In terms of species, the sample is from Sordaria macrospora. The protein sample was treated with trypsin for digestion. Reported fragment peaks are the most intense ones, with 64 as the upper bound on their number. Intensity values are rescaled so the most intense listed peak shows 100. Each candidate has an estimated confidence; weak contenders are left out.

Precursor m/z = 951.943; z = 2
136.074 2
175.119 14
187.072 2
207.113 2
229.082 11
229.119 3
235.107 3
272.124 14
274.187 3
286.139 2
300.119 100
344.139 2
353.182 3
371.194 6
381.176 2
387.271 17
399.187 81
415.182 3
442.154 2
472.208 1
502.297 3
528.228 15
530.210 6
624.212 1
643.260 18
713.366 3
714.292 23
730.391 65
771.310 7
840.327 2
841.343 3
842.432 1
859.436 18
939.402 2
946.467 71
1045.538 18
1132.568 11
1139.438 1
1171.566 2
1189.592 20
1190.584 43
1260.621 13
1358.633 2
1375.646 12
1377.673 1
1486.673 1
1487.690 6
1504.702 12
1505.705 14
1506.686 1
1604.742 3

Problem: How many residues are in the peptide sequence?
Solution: Number of residues: 18.

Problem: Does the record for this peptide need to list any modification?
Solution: Yes. Modification entry: acetylation on the N-terminus.

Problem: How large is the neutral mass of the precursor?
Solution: Computed: 1901.871 Da. Method: (m/z − 1.00728) × 2.

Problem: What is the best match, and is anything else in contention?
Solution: [Acetyl]-ADAVEDAGSVSEPMDLVR [0.99]

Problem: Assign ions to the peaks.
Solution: 300.119 b3, 399.187 b4, 946.467 y8, 730.391 y6, 714.292 b7, 1189.592 y11, 643.260 b6, 1045.538 y9, 859.436 y7, 387.271 y3, 528.228 b5, 272.124 a3, 175.119 y1, 1505.705 y14 M+1, 1260.621 y12, 1375.646 y13, 1504.702 y14, 1132.568 y10, 229.082 b2, 771.310 b8, 1487.690 y14-NH3, 371.194 a4, 502.297 y4, 713.366 y6-NH3, 274.187 y2, 415.182 int DAVE, 229.119 int VE, 840.327 b9-H2O, 1358.633 y13-NH3, 1171.566 y11-H2O, 381.176 b4-H2O, 187.072 int DA, 286.139 int DAV, 939.402 b10-H2O, 1486.673 y14-H2O

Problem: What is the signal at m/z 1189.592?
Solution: mz=1189.592; ion=y11; description=the last 11 residues (GSVSEPMDLVR), charge 1+

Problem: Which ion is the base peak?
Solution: m/z 300.119 is labelled b3, which refers to the first 3 residues (ADA), charge 1+.